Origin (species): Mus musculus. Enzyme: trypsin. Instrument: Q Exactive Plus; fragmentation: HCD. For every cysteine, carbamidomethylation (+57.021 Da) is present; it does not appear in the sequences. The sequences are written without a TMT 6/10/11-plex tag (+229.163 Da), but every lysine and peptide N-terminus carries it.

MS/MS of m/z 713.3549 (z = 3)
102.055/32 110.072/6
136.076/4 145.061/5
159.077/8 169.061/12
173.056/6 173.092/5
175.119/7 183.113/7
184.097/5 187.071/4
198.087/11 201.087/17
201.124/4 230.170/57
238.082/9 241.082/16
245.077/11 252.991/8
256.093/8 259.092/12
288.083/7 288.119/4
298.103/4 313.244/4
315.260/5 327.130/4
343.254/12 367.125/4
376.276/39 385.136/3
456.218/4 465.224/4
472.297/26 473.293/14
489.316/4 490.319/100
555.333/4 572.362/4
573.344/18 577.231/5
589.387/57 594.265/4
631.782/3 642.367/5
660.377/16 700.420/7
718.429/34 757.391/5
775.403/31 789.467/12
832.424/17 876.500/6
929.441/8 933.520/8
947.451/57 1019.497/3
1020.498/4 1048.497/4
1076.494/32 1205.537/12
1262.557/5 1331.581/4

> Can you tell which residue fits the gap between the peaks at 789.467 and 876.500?
The peaks are 87.033 apart, matching serine (S) with residue mass 87.032.

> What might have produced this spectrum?
1. LETSDGDEEGSAEVNK, probability 0.99

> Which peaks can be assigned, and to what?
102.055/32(imm(E)) 110.072/6(unknown)
136.076/4(unknown) 145.061/5(int. GS)
159.077/8(int. SA) 169.061/12(int. EG-18)
173.056/6(int. DG) 173.092/5(int. AE-28)
175.119/7(unknown) 183.113/7(unknown)
184.097/5(unknown) 187.071/4(int. EG)
198.087/11(unknown) 201.087/17(int. AE)
201.124/4(unknown) 230.170/57(cleaved tag)
238.082/9(unknown) 241.082/16(int. EE-18)
245.077/11(int. DE) 252.991/8(unknown)
256.093/8(unknown) 259.092/12(int. EE)
288.083/7(int. DGD) 288.119/4(int. SAE)
298.103/4(unknown) 313.244/4(unknown)
315.260/5(a(1)) 327.130/4(unknown)
343.254/12(b(1)) 367.125/4(unknown)
376.276/39(y(1)) 385.136/3(unknown)
456.218/4(unknown) 465.224/4(unknown)
472.297/26(b(2)) 473.293/14(y(2)-17)
489.316/4(unknown) 490.319/100(y(2))
555.333/4(b(3)-18) 572.362/4(y(3)-17)
573.344/18(b(3)) 577.231/5(unknown)
589.387/57(y(3)) 594.265/4(unknown)
631.782/3(unknown) 642.367/5(b(4)-18)
660.377/16(b(4)) 700.420/7(y(4)-18)
718.429/34(y(4)) 757.391/5(b(5)-18)
775.403/31(b(5)) 789.467/12(y(5))
832.424/17(b(6)) 876.500/6(y(6))
929.441/8(b(7)-18) 933.520/8(y(7))
947.451/57(b(7)) 1019.497/3(unknown)
1020.498/4(unknown) 1048.497/4(a(8))
1076.494/32(b(8)) 1205.537/12(b(9))
1262.557/5(b(10)) 1331.581/4(b(11)-18)

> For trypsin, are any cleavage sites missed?
Missed sites: 0.

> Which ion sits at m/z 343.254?
m/z 343.254 is assigned as b(1), that is, the first residue (L), charge 1+.

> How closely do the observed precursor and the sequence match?
Using the theoretical m/z of 713.3549, one obtains an error of 0.0 ppm.